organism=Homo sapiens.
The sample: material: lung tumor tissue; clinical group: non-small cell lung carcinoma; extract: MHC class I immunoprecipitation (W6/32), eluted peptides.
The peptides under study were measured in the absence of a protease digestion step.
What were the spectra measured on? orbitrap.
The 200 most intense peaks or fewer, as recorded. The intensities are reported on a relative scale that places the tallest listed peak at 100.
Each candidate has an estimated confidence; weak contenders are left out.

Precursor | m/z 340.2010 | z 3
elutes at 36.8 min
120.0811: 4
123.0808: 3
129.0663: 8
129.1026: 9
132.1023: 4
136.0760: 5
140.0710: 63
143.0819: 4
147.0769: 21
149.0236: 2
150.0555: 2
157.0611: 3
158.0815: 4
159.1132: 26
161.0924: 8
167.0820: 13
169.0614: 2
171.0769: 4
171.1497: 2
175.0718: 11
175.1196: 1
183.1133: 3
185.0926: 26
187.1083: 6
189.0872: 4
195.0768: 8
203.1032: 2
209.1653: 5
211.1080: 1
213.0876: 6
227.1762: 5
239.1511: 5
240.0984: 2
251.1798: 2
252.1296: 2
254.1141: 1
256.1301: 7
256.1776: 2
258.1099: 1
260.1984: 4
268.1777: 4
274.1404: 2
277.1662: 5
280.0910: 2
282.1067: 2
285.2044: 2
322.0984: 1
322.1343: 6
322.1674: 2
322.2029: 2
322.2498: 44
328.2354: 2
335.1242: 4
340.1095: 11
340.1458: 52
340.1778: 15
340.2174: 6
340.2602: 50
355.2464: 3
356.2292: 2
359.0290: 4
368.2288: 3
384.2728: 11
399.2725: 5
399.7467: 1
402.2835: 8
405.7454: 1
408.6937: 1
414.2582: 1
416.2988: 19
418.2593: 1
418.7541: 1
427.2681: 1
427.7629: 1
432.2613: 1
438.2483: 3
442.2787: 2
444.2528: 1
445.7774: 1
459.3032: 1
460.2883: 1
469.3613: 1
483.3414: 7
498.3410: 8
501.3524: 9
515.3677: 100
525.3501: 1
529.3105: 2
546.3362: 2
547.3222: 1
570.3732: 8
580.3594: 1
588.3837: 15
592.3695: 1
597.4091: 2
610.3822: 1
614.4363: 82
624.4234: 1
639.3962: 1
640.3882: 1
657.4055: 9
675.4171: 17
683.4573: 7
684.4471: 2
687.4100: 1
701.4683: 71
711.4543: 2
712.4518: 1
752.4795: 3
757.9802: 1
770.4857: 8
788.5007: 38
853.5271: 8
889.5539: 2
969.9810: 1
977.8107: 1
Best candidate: ETSSVVRKI
ID confidence: near certain, 99%
PTMs: none | Molecular formula: C43H79N13O15 | Precursor mass error: -0.7 ppm | Explained intensity: 49% | Bond coverage: 8 of 8 | Protein: Nucleoporin NUP188 (NUP188, Q5SRE5) | Species: Homo sapiens | Measured neutral mass: 1017.581 Da
Assignments: 515.3677 [y4+], 614.4363 [y5+], 701.4683 [y6+], 788.5007 [y7+], 159.1132 [int. SV-CO], 147.0769 [int. SS-CO], 416.2988 [y3+], 175.0718 [int. SS], 384.2728 [int. VRK], 161.0924 [int. TS-CO], 770.4857 [y7-H2O+], 498.3410 [y4-NH3+], 483.3414 [int. VVRK], 683.4573 [y6-H2O+], 256.1301 [int. SSV-H2O], 213.0876 [b2-H2O+], 187.1083 [int. SV], 399.2725 [y3-NH3+], 260.1984 [y2+], 171.0769 [int. TS-H2O], 189.0872 [int. TS], 132.1023 [y1+], 355.2464 [int. VVR], 157.0611 [int. SS-H2O], 203.1032 [a2+], 285.2044 [int. RK], 256.1776 [int. VR], 889.5539 [y8+], 442.2787 [int. SVVR], 684.4471 [y6-NH3+], 597.4091 [y5-NH3+], 274.1404 [int. SSV], 444.2528 [b8++]